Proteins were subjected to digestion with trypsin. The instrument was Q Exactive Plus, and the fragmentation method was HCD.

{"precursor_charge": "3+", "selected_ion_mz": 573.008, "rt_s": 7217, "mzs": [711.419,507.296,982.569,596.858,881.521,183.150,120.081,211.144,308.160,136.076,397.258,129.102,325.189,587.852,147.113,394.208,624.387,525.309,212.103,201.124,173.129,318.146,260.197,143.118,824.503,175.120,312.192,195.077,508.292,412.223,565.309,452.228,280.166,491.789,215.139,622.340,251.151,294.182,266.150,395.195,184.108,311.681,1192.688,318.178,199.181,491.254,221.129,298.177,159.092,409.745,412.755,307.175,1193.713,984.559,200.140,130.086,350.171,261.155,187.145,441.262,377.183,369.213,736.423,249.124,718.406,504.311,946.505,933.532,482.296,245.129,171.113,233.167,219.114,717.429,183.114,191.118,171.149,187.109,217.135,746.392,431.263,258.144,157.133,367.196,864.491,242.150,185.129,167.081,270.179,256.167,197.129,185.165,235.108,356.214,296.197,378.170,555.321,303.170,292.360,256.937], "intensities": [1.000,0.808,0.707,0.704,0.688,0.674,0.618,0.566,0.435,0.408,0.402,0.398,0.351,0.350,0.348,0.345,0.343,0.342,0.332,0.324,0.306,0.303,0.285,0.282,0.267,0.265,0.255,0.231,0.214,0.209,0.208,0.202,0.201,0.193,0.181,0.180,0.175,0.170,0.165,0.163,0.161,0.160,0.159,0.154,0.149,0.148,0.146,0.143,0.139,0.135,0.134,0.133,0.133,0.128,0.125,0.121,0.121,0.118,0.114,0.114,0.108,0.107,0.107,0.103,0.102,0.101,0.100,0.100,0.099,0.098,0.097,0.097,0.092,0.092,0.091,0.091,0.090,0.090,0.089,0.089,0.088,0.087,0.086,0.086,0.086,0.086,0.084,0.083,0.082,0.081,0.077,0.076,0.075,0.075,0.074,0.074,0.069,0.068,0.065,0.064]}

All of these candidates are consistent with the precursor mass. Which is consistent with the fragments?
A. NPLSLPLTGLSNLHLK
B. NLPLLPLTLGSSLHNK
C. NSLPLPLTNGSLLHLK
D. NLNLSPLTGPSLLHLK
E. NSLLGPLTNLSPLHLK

NPLSLPLTGLSNLHLK (A).

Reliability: confident
Identified fragments: 129.102: y1-H2O+, 130.086: y1-NH3+, 143.118: int. GL-CO, 147.113: y1+, 171.113: int. GL, 173.129: int. LS-CO, 183.114: int. LS-H2O, 183.150: int. PL-CO, 184.108: a2+, 187.145: int. LT-CO, 195.077: b2-NH3+, 197.129: int. LT-H2O, 201.124: int. LS, 211.144: int. PL, 212.103: b2+, 215.139: int. LT, 251.151: int. LH, 258.144: int. GLS, 260.197: y2+, 280.166: int. PLS-H2O, 294.182: int. PLT-H2O, 298.177: int. PLS, 307.175: b3-H2O+, 308.160: b3-NH3+, 312.192: int. PLT, 325.189: b3+, 356.214: y6++, 369.213: int. PLTG, 394.208: b4-H2O+, 395.195: b4-NH3+, 397.258: y3+, 412.223: b4+, 412.755: y7++, 441.262: y8++, 452.228: int. SNLH, 482.296: int. PLTGL, 491.789: y9++, 507.296: b5-H2O+, 525.309: b5+, 587.852: y11-H2O++, 596.858: y11++, 624.387: y5+, 711.419: y6+, 717.429: b7-H2O+, 718.406: b7-NH3+, 824.503: y7+, 864.491: y8-NH3+, 881.521: y8+, 982.569: y9+